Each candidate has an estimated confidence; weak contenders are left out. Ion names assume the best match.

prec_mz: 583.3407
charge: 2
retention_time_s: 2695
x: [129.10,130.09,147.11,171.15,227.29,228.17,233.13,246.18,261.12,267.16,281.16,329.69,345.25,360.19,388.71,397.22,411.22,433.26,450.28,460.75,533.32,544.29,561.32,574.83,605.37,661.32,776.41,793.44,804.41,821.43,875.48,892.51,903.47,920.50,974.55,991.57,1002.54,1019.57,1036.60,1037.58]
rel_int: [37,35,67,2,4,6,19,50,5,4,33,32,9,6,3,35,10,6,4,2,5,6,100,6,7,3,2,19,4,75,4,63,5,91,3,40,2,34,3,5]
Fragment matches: 147.11: y1+, 246.18: y2+, 345.25: y3+, 605.37: y5+, 433.26: b3+, 561.32: b4+, 281.16: b4++, 329.69: b5++, 821.43: b6+, 411.22: b6++, 920.50: b7+, 460.75: b7++, 1019.57: b8+, 129.10: y1-H2O+, 130.09: y1-NH3+, 228.17: y2-H2O+, 544.29: b4-NH3+, 804.41: b6-NH3+, 903.47: b7-NH3+, 1002.54: b8-NH3+, 533.32: a4+, 793.44: a6+, 892.51: a7+, 991.57: a8+, 574.83: p-NH3++, 233.13: int PY-CO, 261.12: int PY, 360.19: int PYV
Suggested sequence: RLYQPYVVK
Confidence: 99%
Alternative assignments: nothing close
Modified residues: none
Formula: C56H88N14O13
Error: +1.1 ppm
Matched intensity: 91%
Bond coverage: 6 of 8
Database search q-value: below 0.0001
Precursor neutral mass: 1164.667 Da
Order not fixed by the main ion series: R1-Y3

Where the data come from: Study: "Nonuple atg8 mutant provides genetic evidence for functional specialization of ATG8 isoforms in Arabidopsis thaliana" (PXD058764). Species sampled: Arabidopsis thaliana. The sample: strain: Col-0; material: seedlings, 7-day-old; extract: streptavidin pull-down of biotinylated proteins, on-bead trypsin digest. The protein sample was treated with trypsin for digestion. Setup: Orbitrap Exploris 480, HCD.